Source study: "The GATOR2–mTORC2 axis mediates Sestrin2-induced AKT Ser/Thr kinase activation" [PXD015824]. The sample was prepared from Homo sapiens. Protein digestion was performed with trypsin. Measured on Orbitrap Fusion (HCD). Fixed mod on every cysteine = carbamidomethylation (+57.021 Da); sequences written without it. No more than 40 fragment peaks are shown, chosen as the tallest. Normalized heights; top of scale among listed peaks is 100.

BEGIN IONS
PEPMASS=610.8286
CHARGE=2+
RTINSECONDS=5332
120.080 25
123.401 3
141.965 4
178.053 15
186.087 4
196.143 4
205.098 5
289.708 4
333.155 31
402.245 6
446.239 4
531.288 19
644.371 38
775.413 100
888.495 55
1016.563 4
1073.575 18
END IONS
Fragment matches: y3 = 402.245, y4 = 531.288, y5 = 644.371, y6 = 775.413, y7 = 888.495, y8 = 1016.563, y9 = 1073.575, b2 = 205.098, b3 = 333.155, b4 = 446.239, int(GQ) = 186.087, immonium F = 120.080
Interpretation: FGQIMIENLR
Confidence: high
Elemental formula: C54H89N15O15S
Monoisotopic mass: 1219.6383 Da
Intensity explained: 91%
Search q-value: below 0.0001
Protein match: Leucine carboxyl methyltransferase 1 (LCMT1, Q9UIC8)
Neutral mass: 1219.643 Da